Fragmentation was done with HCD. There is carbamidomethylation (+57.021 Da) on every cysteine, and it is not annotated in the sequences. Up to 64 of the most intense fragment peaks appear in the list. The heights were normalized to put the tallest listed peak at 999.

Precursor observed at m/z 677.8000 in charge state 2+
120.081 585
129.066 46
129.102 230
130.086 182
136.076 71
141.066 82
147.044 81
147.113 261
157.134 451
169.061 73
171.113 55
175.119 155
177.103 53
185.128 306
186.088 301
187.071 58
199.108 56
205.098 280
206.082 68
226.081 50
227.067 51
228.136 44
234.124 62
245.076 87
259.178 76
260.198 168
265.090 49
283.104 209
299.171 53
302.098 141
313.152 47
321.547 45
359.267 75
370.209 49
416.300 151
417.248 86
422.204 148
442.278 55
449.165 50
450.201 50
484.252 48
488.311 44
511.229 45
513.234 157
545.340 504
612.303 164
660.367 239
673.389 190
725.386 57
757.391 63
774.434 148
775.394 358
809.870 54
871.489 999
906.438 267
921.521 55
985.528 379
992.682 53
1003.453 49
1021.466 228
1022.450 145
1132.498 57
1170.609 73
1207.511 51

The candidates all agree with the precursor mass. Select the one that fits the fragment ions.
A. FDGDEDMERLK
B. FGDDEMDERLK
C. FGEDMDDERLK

Which one? C, FGEDMDDERLK. For the b and y ions, the match counts are 5 for A, 7 for B and 12 for C.

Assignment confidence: 0.99
Ion assignments: [(147.113, "y1"), (260.198, "y2"), (416.300, "y3"), (545.340, "y4"), (660.367, "y5"), (775.394, "y6"), (906.438, "y7"), (1021.466, "y8"), (511.229, "y8++"), (1207.511, "y10"), (205.098, "b2"), (449.165, "b4"), (129.102, "y1-H2O"), (130.086, "y1-NH3"), (757.391, "y6-H2O"), (1003.453, "y8-H2O"), (1132.498, "y9-H2O"), (177.103, "a2"), (302.098, "GED internal"), (120.081, "imm. F")]